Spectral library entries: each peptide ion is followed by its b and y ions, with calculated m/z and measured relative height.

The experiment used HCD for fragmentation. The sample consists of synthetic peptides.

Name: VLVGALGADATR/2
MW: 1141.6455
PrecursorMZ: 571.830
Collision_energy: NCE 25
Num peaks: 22
175.119 2 y1
213.160 87 b2
276.167 2 y2
312.228 16 b3
347.204 6 y3
352.190 2 y7²⁺
369.250 5 b4
387.709 3 y8²⁺
416.220 1 y9²⁺
440.287 21 b5
462.231 9 y4
465.754 47 y10²⁺
522.296 9 y11²⁺
533.268 13 y5
553.371 17 b6
590.289 100 y6
610.392 2 b7
703.373 49 y7
774.410 19 y8
831.432 100 y9
930.500 83 y10
1043.584 3 y11

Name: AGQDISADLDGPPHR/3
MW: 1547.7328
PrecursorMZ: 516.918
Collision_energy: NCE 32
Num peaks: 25
129.066 22 b2
175.119 21 y1
253.645 12 y4²⁺
257.124 10 b3
282.156 16 y5²⁺
312.178 6 y2
339.670 7 y6²⁺
372.151 19 b4
396.212 10 y7²⁺
409.231 31 y3
453.725 12 y8²⁺
485.235 6 b5
489.244 14 y9²⁺
506.283 36 y4
532.760 36 y10²⁺
563.305 100 y5
572.267 2 b6
589.302 13 y11²⁺
646.815 13 y12²⁺
678.332 56 y6
758.332 7 b8
791.416 20 y7
906.443 25 y8
977.480 13 y9
1064.512 34 y10

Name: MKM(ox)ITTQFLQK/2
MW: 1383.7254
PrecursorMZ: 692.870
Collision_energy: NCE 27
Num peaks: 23
147.113 29 y1
260.143 82 b2
275.171 21 y2
388.255 14 y3
407.178 40 b3
499.246 4 b8²⁺
520.262 24 b4
535.324 19 y4
555.788 2 b9²⁺
563.302 11 y9²⁺
619.817 4 b10²⁺
621.310 11 b5
627.350 55 y10²⁺
663.382 12 y5
722.358 6 b6
764.430 38 y6
850.416 7 b7
865.478 80 y7
978.562 71 y8
997.485 9 b8
1110.569 16 b9
1125.597 100 y9
1253.692 3 y10

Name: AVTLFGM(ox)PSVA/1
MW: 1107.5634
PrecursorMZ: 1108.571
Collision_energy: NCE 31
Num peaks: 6
272.160 43 b3
373.208 100 y4
385.245 19 b4
520.244 22 y5
589.334 25 b6
736.370 24 b7

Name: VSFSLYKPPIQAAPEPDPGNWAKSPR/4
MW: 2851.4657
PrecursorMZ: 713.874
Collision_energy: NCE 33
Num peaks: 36
175.119 5 y1
187.108 9 b2
272.172 8 y2
334.176 2 b3
359.204 9 y3
421.208 2 b4
429.733 2 y7²⁺
458.243 3 y8²⁺
484.241 3 y13³⁺
487.299 6 y4
506.770 100 y9²⁺
534.292 2 b5
558.336 9 y5
564.283 1 y10²⁺
612.810 38 y11²⁺
676.681 7 y19³⁺
677.331 7 y12²⁺
697.356 5 b6
719.380 1 y20³⁺
725.857 16 y13²⁺
744.415 6 y6
761.376 3 y14²⁺
796.894 1 y15²⁺
858.458 4 y7
860.924 1 y16²⁺
915.480 4 y8
918.473 1 y25³⁺
922.503 1 b8
965.992 3 y18²⁺
1012.532 45 y9
1014.518 18 y19²⁺
1127.559 2 y10
1216.640 1 y22²⁺
1224.612 15 y11
1450.707 9 y13
1521.745 2 y14

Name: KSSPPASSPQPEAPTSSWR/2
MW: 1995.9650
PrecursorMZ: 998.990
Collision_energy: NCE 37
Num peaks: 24
175.119 18 y1
216.134 4 b2
303.166 5 b3
361.198 7 y2
448.230 6 y3
535.262 6 y4
636.310 5 y5
655.341 4 b7
733.363 44 y6
742.373 9 b8
799.384 5 y15²⁺
804.400 45 y7
847.910 84 y16²⁺
933.442 4 y8
967.484 5 b10
1030.495 81 y9
1158.554 8 y10
1255.607 100 y11
1264.617 4 b13
1342.639 35 y12
1429.671 26 y13
1500.708 12 y14
1597.760 36 y15
1694.813 6 y16

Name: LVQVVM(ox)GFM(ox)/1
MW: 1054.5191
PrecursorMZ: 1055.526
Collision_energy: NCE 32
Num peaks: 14
166.053 27 y1
213.160 14 b2
313.122 22 y2
341.218 100 b3
370.143 23 y3
440.287 57 b4
517.179 56 y4
539.355 17 b5
616.247 25 y5
686.391 6 b6
715.315 3 y6
743.412 4 b7
843.374 2 y7
890.480 2 b8

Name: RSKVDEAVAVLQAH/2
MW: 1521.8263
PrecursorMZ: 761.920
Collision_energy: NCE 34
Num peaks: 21
156.077 100 y1
227.114 31 y2
355.172 7 y3
393.709 3 b7²⁺
443.243 5 b8²⁺
468.257 7 y4
469.259 2 y9²⁺
471.304 2 b4
478.762 14 b9²⁺
528.296 6 b10²⁺
567.325 1 y5
586.331 15 b5
638.362 1 y6
715.373 4 b6
786.410 3 b7
885.479 4 b8
956.516 10 b9
1055.584 10 b10
1168.668 8 b11
1296.727 8 b12
1367.764 9 b13

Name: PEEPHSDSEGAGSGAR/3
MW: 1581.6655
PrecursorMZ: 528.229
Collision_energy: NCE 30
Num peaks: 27
175.119 8 y1
195.608 4 y4²⁺
227.103 42 b2
295.632 39 b5²⁺
303.178 19 y3
339.148 24 b6²⁺
356.145 40 b3
390.210 20 y4
396.662 58 b7²⁺
440.178 33 b8²⁺
447.231 97 y5
504.699 35 b9²⁺
518.268 33 y6
533.210 44 b10²⁺
565.745 31 y12²⁺
568.728 15 b11²⁺
575.290 100 y7
590.257 14 b5
614.271 68 y13²⁺
678.792 9 y14²⁺
704.332 24 y8
743.314 43 y15²⁺
791.364 37 y9
906.391 26 y10
993.423 42 y11
1008.391 9 b9
1065.412 8 b10

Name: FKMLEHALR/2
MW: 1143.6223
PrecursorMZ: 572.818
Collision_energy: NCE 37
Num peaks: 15
175.119 26 y1
248.653 2 y4²⁺
276.171 17 b2
288.203 4 y2
359.240 9 y3
369.716 3 y6²⁺
407.211 13 b3
435.237 7 y7²⁺
496.299 34 y4
499.284 11 y8²⁺
625.342 29 y5
649.338 1 b5
738.426 49 y6
869.466 100 y7
997.561 4 y8